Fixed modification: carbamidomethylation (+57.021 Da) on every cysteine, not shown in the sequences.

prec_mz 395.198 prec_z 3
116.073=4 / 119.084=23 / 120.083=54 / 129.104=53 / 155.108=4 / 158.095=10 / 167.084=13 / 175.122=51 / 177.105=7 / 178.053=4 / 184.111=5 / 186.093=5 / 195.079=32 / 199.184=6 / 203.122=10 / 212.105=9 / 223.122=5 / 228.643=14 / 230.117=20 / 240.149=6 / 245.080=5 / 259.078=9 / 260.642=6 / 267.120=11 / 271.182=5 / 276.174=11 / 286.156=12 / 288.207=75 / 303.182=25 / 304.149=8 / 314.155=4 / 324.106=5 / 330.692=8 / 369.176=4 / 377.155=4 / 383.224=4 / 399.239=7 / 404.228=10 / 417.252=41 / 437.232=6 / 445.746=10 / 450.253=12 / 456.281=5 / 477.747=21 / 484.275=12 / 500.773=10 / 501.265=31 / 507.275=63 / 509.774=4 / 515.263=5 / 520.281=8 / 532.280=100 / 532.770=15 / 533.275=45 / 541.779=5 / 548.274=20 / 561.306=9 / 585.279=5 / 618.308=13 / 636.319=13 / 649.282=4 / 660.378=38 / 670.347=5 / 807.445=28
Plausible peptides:
1) TQM(+15.99)FKDEIR, good, 90%
Modified residues: oxidation on M3
Share of listed intensity explained: 49%
Cleavages seen: 8 of 8
Taxon: Homo sapiens
Measured neutral mass: 1182.572 Da
Stretches of unproven order: none
Explained peaks:
| m/z | ion |
|---|---|
| 175.12 | y1 +R |
| 288.21 | y2 +I |
| 417.25 | y3 +E |
| 532.28 | y4 +D |
| 660.38 | y5 +K |
| 330.69 | y5++ |
| 807.45 | y6 +F |
| 404.23 | y6++ |
| 477.75 | y7++ +M(+15.99) |
| 541.78 | y8++ +Q |
| 230.12 | b2 +TQ |
| 377.16 | b3 +M(+15.99) |
| 158.10 | y1-NH3 |
| 271.18 | y2-NH3 |
| 399.24 | y3-H2O |
| 445.75 | y7-CH4SO++ |
| 509.77 | y8-CH4SO++ |
| 532.77 | y8-H2O++ |
| 212.11 | b2-H2O |
| 245.08 | DE internal |
| 276.17 | FK internal |
| 120.08 | immonium F |

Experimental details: The sample originates from Homo sapiens. The digestion used trypsin. How were the ions fragmented? By HCD.